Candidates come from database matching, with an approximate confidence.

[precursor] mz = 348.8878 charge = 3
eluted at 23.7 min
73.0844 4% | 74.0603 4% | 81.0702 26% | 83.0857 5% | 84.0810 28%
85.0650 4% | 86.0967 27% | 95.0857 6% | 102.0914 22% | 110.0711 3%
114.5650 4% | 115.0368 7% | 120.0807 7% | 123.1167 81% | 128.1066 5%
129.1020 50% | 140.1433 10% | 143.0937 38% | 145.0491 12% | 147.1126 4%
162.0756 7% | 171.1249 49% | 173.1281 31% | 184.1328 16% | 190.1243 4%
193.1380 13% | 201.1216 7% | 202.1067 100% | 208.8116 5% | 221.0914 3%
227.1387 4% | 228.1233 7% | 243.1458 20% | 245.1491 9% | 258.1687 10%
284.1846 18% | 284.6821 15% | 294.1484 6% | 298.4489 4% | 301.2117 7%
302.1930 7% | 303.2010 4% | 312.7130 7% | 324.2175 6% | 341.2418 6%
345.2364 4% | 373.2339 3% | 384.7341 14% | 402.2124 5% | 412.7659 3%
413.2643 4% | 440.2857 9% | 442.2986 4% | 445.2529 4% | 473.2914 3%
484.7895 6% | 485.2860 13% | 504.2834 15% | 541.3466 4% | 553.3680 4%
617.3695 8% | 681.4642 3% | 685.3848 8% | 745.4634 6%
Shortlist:
- VTVKLPLM[+15.9949]K 0.90
Modifications: oxidation on M8
Molecular formula: C48H89N11O12S
Matched intensity: 26%
Protein match: DNA-directed RNA polymerase I subunit RPA1 (POLR1A, O95602)
Protein's organism: Homo sapiens
Peak annotations: y1-H2O (129.1020), a2 (173.1281), K-NH3 immonium (84.0810), L/I immonium (86.0967), y4 (504.2834), y4-CH4SO (440.2857), y5 (617.3695), b2 (201.1216), y2 (294.1484), y6-CH4SO++ (341.2418), y6 (745.4634), y1 (147.1126), y1++ (74.0603), y5-CH4SO (553.3680), y6++ (373.2339), y6-CH4SO (681.4642), y8++ (473.2914)

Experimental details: The sample originates from Homo sapiens. Sample conditions: material: kidney tumour tissue; clinical group: renal cell carcinoma; extract: HLA class I immunopeptides (W6/32 immunoprecipitation); fraction: 4. Sample preparation did not include digestion with a protease. Recorded on Q Exactive HF.